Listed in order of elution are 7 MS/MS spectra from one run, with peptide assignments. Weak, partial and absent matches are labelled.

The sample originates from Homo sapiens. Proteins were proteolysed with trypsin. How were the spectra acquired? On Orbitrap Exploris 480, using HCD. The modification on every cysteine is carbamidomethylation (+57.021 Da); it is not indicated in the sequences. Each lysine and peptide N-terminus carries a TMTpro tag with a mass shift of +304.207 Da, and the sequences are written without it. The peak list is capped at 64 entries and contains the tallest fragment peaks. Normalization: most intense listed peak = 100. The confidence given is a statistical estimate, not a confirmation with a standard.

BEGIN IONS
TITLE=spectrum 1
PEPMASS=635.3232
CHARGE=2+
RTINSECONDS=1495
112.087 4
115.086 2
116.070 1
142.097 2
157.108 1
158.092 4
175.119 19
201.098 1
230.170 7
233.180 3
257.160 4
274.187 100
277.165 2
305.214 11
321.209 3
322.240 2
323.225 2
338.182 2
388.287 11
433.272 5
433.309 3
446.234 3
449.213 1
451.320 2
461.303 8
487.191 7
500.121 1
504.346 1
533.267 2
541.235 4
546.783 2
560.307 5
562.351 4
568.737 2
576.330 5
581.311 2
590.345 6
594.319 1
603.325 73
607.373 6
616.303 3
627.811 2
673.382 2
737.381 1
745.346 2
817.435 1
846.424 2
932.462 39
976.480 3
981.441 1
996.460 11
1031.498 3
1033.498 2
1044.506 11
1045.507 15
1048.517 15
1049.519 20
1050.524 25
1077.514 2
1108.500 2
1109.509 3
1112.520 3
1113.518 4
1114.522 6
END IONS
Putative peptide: none found

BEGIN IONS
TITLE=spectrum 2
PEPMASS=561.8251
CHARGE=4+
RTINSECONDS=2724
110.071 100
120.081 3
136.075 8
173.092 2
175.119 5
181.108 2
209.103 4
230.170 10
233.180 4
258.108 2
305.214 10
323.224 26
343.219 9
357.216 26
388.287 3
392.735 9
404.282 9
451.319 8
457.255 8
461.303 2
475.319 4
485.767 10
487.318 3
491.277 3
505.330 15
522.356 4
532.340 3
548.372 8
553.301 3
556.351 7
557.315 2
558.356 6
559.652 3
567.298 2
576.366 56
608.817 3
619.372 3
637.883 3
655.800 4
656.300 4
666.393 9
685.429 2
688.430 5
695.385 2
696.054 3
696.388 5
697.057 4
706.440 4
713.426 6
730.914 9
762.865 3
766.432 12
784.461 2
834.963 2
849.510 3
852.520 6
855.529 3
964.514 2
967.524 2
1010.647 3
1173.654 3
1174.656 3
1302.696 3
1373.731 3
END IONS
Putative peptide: no peptide assigned

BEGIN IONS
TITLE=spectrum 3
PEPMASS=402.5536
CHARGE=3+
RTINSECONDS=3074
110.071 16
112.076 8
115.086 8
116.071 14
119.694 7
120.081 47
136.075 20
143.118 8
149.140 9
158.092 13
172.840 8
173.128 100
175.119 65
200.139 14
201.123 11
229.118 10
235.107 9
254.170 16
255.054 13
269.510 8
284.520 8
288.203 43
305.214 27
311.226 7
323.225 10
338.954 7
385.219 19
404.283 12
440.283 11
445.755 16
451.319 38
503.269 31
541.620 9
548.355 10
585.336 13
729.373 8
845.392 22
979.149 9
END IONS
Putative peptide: no reliable match

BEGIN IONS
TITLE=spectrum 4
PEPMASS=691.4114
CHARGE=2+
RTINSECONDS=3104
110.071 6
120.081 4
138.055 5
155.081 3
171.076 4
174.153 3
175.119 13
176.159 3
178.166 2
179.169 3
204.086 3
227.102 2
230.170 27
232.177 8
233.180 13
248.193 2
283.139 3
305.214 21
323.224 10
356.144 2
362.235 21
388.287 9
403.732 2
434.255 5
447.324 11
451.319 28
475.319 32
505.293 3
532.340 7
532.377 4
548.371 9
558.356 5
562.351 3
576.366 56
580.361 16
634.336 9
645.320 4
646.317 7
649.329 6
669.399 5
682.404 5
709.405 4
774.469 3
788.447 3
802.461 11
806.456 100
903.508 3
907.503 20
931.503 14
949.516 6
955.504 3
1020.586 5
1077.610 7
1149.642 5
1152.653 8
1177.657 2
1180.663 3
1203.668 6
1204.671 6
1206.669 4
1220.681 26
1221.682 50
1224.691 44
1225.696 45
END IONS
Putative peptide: GLTPEEK (tentative) / LGTPEEK (speculative)
The peaks leave doubt about the order of one residue pair.
Fragment assignments under the best match:
y4 806.456
b3 576.366
b2 475.319
y1 451.319
b1 362.235
whole tag 305.214
y5 907.503
y2 580.361
b6 931.503
b5 802.461
a2 447.324
a3 548.371
b3-H2O 558.356
y6 1020.586
p-H2O^2+ 682.404
y3 709.405
a6 903.508
a5 774.469
y2-H2O 562.351
y4-H2O 788.447
internal PEE 356.144
y4^2+ 403.732
internal PE 227.102

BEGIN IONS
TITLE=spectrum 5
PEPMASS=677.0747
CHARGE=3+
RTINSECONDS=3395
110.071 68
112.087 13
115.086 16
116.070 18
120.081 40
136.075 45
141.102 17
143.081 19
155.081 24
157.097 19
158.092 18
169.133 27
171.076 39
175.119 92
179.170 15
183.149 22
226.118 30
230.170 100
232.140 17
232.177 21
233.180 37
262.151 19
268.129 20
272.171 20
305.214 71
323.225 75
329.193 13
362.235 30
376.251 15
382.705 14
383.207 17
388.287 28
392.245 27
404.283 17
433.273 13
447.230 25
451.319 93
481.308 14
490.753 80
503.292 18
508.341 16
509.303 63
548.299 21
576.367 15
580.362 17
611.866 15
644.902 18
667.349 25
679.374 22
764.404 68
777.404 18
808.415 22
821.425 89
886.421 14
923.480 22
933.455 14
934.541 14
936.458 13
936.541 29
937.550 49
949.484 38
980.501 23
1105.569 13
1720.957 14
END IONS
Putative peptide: no confident match

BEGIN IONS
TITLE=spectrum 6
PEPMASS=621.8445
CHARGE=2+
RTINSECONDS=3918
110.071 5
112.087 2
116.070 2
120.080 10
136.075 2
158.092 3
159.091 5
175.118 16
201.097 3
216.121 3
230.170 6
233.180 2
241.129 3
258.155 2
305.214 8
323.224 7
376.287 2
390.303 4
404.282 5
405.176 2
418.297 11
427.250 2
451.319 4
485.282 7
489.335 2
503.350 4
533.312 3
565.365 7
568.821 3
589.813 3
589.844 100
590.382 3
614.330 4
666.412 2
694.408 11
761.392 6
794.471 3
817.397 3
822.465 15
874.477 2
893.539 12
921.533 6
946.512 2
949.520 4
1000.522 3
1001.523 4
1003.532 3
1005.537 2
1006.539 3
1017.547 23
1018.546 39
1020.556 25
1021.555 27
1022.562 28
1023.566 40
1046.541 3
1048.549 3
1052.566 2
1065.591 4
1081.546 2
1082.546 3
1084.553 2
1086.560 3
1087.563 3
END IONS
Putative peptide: LFEQVM(+15.99)R (fair)
Fragment assignments:
p-CH4SO^2+ 589.844
y1 175.118
b4 822.465
a5 893.539
b3 694.408
b1 418.297
immonium F 120.080
whole tag 305.214
b2 565.365
y4-CH4SO 485.282
y6-CH4SO 761.392
b5 921.533
a1 390.303
y1-NH3 158.092
a4 794.471
immonium R-NH3 112.087
a3 666.412
y2-CH4SO 258.155

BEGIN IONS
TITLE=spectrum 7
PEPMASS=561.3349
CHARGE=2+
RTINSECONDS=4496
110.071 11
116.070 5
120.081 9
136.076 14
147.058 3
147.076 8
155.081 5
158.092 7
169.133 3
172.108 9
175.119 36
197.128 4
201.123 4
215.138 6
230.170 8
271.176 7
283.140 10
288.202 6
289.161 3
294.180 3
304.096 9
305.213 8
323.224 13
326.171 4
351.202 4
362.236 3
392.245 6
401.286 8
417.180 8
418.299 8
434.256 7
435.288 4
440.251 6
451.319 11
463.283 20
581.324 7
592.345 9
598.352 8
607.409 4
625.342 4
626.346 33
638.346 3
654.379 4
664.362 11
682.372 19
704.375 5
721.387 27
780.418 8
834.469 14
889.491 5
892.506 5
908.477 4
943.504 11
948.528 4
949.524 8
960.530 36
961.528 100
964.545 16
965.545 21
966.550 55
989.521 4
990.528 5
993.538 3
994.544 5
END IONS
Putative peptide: unidentified